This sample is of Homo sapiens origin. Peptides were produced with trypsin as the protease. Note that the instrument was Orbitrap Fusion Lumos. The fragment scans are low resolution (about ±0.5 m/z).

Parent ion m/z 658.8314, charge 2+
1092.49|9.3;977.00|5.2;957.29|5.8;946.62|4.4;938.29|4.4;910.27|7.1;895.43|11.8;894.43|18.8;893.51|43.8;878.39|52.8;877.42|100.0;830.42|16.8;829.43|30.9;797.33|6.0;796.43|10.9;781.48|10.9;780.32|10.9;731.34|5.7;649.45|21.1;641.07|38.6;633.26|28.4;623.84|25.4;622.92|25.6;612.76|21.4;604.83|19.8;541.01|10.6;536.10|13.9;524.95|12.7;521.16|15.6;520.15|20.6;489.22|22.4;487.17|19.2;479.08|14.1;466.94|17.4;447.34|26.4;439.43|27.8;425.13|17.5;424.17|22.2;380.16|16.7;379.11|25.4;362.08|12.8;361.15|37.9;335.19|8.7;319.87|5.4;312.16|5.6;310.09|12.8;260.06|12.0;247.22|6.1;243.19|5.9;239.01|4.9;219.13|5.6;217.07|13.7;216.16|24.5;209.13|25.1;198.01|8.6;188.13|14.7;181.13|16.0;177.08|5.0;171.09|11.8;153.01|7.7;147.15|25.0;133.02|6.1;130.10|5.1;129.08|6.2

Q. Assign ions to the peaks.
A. y7 893.51, y7^2 447.34, b2 209.13, y1 147.15, b4 424.17, y5 649.45, y7 13C 894.43, a2 181.13, b3 310.09, b7 781.48, y6 796.43, y1-H2O 129.08, y6 13C 797.33, y2-NH3 243.19

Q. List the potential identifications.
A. (-17.03)-QPTNPFLEM(+15.99)IK (firm, 99%)